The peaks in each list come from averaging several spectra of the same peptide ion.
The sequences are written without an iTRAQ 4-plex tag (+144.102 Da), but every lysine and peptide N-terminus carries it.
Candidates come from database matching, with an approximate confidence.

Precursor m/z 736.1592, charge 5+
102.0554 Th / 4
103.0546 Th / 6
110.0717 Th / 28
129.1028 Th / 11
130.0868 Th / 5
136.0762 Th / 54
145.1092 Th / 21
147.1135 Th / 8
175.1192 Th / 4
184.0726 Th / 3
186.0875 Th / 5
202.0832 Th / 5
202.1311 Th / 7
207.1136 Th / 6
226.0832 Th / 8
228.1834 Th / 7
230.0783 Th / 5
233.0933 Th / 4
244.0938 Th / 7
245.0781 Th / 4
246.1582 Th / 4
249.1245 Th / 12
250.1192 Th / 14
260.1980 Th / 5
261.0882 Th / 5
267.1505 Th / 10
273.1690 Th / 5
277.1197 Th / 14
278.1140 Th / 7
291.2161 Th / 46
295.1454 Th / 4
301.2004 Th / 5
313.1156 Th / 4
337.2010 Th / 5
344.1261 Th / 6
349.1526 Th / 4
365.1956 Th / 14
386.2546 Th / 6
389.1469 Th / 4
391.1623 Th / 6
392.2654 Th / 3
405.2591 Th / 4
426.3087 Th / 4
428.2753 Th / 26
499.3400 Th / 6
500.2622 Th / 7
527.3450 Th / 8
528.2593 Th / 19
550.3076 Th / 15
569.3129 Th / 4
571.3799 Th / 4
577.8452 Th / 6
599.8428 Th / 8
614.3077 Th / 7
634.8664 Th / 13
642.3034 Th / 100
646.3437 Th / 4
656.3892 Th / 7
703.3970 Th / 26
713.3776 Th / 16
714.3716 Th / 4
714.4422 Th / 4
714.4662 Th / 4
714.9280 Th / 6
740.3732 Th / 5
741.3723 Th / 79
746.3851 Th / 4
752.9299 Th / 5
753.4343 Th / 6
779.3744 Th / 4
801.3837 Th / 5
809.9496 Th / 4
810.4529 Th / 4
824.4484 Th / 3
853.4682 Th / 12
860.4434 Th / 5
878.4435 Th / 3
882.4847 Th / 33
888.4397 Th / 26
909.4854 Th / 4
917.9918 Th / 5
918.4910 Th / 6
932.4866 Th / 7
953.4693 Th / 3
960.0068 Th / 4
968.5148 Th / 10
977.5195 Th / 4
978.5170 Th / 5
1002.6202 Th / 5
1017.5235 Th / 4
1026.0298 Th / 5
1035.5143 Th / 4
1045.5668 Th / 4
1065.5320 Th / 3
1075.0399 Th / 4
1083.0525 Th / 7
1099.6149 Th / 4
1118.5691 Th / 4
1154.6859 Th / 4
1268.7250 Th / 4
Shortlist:
- GYYNVFFENYANDTESNVHNKPEEVHK [confident, 99%]
PTMs: only the fixed ones
Chemical formula: C157[13C]9H238N41[15N]3O51
Theoretical neutral mass: 3675.7596 Da
Matched intensity: 77%
Cleavages seen: 23 of 26
Order taken from the database: E8-Y10, P22-E23
Fragment ions: 102.0554 imm E; 110.0717 imm H; 136.0762 imm Y; 145.1092 tag ion; 184.0726 int(SN-H2O); 186.0875 int(AN); 202.0832 int(SN); 202.1311 b1; 226.0832 int(EN-H2O); 230.0783 int(ND); 244.0938 int(EN); 249.1245 int(FE-CO); 250.1192 int(YN-CO); 267.1505 int(FF-CO); 277.1197 int(FE); 278.1140 int(YN); 291.2161 y1; 295.1454 int(FF); 337.2010 a2; 349.1526 int(NYA); 365.1956 b2; 391.1623 int(FEN); 428.2753 y2; 500.2622 a3; 527.3450 y3; 528.2593 b3; 569.3129 y12 3+; 577.8452 y7 2+; 614.3077 a4; 634.8664 y8 2+; 642.3034 b4; 656.3892 y4; 703.3970 y9 2+; 713.3776 a5; 714.3716 a5 iso1; 741.3723 b5; 752.9299 y10 2+; 753.4343 y10 2+ iso1; 809.9496 y11 2+; 810.4529 y11 2+ iso1; 853.4682 y12 2+; 860.4434 a6; 882.4847 y6; 888.4397 b6; 909.4854 y13-NH3 2+; 917.9918 y13 2+; 918.4910 y13 2+ iso1; 960.0068 y14-NH3 2+; 968.5148 y14 2+; 1026.0298 y15 2+; 1035.5143 b7; 1083.0525 y16 2+; 1118.5691 y17 2+; 1154.6859 y7; 1268.7250 y8

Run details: This sample is of Plasmodium falciparum origin. Tandem mass spectra were obtained by HCD.